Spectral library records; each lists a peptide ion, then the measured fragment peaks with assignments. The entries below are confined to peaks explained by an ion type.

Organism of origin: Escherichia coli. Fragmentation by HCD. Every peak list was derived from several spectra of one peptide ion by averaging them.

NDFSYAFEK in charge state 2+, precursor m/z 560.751
#1 Peak: 84.045, Intensity: 12 <imm E-H2O>
#2 Peak: 84.082, Intensity: 28 <imm K-NH3>
#3 Peak: 87.056, Intensity: 34 <a1>
#4 Peak: 88.040, Intensity: 37 <imm D>
#5 Peak: 102.056, Intensity: 12 <imm E>
#6 Peak: 120.082, Intensity: 100 <imm F>
#7 Peak: 129.103, Intensity: 50 <y1-H2O>
#8 Peak: 130.087, Intensity: 19 <y1-NH3>
#9 Peak: 136.077, Intensity: 36 <imm Y>
#10 Peak: 147.113, Intensity: 35 <y1>
#11 Peak: 202.083, Intensity: 36 <a2>
#12 Peak: 230.078, Intensity: 47 <b2>
#13 Peak: 258.146, Intensity: 16 <y2-H2O>
#14 Peak: 276.157, Intensity: 16 <y2>
#15 Peak: 322.141, Intensity: 14 <SYA internal>
#16 Peak: 377.146, Intensity: 13 <b3>
#17 Peak: 423.226, Intensity: 26 <y3>
#18 Peak: 494.264, Intensity: 27 <y4>
#19 Peak: 657.324, Intensity: 23 <y5>
#20 Peak: 744.359, Intensity: 52 <y6>
#21 Peak: 891.427, Intensity: 30 <y7>
#22 Peak: 1006.445, Intensity: 9 <y8>
Confidence in the match: very high, 99%